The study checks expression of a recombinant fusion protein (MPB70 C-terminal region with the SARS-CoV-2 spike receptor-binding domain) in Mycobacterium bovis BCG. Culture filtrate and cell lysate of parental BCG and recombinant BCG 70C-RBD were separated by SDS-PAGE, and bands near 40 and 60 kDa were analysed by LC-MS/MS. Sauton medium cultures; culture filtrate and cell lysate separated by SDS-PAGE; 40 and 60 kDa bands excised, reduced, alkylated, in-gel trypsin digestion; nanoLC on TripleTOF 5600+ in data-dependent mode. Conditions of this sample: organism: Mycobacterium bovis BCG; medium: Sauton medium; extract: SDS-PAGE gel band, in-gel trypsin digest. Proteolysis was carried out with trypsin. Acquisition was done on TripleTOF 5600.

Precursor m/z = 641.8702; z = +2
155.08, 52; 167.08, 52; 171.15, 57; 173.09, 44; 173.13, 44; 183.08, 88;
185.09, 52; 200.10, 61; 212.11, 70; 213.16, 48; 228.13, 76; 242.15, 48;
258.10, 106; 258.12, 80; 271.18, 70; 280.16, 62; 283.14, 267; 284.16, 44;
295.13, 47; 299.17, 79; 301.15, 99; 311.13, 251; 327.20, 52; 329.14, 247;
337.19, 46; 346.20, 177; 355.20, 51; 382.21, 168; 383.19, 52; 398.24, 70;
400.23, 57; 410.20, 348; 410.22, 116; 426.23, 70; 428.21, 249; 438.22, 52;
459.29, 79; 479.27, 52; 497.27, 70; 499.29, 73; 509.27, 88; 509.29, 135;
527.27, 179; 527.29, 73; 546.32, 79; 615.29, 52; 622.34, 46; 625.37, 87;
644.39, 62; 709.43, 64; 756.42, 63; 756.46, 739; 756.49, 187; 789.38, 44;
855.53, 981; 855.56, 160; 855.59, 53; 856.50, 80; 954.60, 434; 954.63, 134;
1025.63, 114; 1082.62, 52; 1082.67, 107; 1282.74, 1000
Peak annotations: 1282.74 precursor; 855.53 y9; 756.46 y8; 954.60 y10; 410.20 b5-18; 311.13 b4-18; 428.21 b5; 329.14 b4; 346.20 y4; 1025.63 y11; 1082.67 y12; 258.10 b3; 301.15 a4; 183.08 b2-18; 509.27 b6-18; 625.37 y7-18; 299.17 internal AGAV; 459.29 y5; 546.32 y6; 228.13 internal GAV; 271.18 y3-18; 497.27 internal PSIGAA; 200.10 internal AGA; 185.09 internal PS; 327.20 internal GAVV; 355.20 internal PSIG; 213.16 internal VI; 242.15 internal IGA; 173.09 a2
Assignment: EAGAVVIPSIGAAK
Confidence in the match: 0.99
Molecular formula: C57H99N15O18
Precursor error: -2.7 ppm
Intensity explained: 67%
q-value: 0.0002